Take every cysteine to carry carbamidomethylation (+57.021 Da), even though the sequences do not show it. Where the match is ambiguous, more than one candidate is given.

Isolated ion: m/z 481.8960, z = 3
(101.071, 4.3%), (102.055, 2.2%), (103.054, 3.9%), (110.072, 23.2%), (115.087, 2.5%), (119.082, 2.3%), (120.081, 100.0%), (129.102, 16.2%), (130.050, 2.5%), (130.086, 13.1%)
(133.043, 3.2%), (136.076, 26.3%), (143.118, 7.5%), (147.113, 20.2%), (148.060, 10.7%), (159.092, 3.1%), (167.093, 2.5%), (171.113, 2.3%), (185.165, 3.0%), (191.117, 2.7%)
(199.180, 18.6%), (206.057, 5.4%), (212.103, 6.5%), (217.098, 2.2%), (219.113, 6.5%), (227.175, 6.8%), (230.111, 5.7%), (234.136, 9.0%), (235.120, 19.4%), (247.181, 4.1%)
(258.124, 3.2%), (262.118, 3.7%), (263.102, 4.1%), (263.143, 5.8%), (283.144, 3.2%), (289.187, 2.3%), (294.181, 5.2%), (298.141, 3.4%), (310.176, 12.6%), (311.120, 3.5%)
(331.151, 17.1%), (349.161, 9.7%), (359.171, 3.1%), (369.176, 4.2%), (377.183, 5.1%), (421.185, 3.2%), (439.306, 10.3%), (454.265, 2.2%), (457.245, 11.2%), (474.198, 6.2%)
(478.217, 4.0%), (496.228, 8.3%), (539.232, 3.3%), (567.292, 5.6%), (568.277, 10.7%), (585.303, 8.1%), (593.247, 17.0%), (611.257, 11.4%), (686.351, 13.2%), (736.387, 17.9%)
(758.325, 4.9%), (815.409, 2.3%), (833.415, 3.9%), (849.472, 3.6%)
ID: HPNFDFTQFYK
Estimated probability: 0.99
Alternatives: nothing close
Elemental formula: C70H90N16O18 | Theoretical neutral mass: 1442.6619 Da | Precursor error: +3.0 ppm | Matched intensity: 70% | Backbone bonds with an ion: 9 of 10 | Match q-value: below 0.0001 | From protein: Alanine--glyoxylate aminotransferase (NEMVEDRAFT_v1g170730, A7SHM7) | Species: Nematostella vectensis | Precursor neutral mass: 1442.666 Da | Order not fixed by the main ion series: H1-P2
Identified fragments:
* 101.071 = immonium Q
* 110.072 = immonium H
* 120.081 = immonium F
* 129.102 = y1-H2O+
* 130.086 = y1-NH3+
* 136.076 = immonium Y
* 147.113 = y1+
* 212.103 = PN internal
* 230.111 = TQ internal
* 235.120 = b2+
* 262.118 = NF internal
* 263.102 = FD internal
* 310.176 = y2+
* 331.151 = b3-H2O+
* 349.161 = b3+
* 359.171 = PNF internal
* 377.183 = FTQ internal
* 421.185 = b7-H2O++
* 457.245 = y3+
* 474.198 = PNFD internal
* 478.217 = b4-H2O+
* 496.228 = b4+
* 567.292 = y4-H2O+
* 568.277 = y4-NH3+
* 585.303 = y4+
* 593.247 = b5-H2O+
* 611.257 = b5+
* 686.351 = y5+
* 758.325 = b6+
* 815.409 = y6-H2O+
* 833.415 = y6+

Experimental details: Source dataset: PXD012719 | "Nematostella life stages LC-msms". The sample was taken from Nematostella vectensis. Cleaved with trypsin. Fragment spectra were generated by HCD and measured on Q Exactive.